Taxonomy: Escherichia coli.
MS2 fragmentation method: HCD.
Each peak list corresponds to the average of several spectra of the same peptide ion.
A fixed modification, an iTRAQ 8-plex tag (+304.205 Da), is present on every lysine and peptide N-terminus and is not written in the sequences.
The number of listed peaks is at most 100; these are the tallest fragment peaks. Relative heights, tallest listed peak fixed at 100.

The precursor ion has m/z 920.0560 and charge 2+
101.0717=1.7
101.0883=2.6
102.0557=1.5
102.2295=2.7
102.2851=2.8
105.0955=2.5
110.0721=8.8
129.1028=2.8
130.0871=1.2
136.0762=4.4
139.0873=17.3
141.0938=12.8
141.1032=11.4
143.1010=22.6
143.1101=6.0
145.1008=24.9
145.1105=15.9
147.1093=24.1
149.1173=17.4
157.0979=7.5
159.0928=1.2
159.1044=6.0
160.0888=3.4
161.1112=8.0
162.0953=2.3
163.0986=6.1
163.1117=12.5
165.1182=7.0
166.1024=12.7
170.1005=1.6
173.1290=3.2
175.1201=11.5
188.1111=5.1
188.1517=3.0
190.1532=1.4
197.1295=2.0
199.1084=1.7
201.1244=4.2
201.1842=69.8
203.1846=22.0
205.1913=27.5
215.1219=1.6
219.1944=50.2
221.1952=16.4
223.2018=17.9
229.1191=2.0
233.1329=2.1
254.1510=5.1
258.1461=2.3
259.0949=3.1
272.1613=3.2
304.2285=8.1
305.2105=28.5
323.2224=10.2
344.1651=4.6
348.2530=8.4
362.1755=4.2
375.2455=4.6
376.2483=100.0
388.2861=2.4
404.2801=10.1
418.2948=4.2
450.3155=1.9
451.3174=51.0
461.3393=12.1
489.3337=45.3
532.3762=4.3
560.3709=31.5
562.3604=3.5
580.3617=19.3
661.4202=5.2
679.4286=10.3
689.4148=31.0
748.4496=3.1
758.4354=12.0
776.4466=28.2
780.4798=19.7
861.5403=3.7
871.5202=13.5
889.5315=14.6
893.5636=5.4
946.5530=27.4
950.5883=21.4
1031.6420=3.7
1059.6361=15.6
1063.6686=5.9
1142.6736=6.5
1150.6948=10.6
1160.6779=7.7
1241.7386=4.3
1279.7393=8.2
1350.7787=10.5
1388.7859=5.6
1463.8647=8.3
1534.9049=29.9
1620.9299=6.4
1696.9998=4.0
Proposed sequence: ALAESIGITVEK
How sure: near certain
Alternative assignments: n/a
Mods: only the fixed ones | Monoisotopic mass: 1838.0974 Da | Intensity explained: 51% | Backbone bonds with an ion: 11 of 11 | Organism: Escherichia coli | Order not shown by the fragments: none
Annotation: 376.2483 (b1), 451.3174 (y1), 489.3337 (b2), 560.3709 (b3), 689.4148 (b4), 305.2105 (tag ion), 776.4466 (b5), 946.5530 (b7), 950.5883 (y6), 780.4798 (y4), 580.3617 (y2), 1059.6361 (b8), 889.5315 (b6), 871.5202 (b6-H2O), 461.3393 (a2), 758.4354 (b5-H2O), 1150.6948 (y8), 1350.7787 (y10), 679.4286 (y3), 348.2530 (a1), 1463.8647 (y11), 1279.7393 (y9), 1160.6779 (b9), 1142.6736 (b9-H2O), 1063.6686 (y7), 1388.7859 (b11), 893.5636 (y5), 661.4202 (y3-H2O), 254.1510 (internal-GIT-H2O), 532.3762 (a3), 1241.7386 (b10-H2O), 201.1244 (internal-SI), 861.5403 (a6), 1031.6420 (a8), 173.1290 (internal-SI-CO), 272.1613 (internal-GIT), 748.4496 (a5), 258.1461 (internal-SIG), 229.1191 (internal-VE), 102.0557 (imm. E)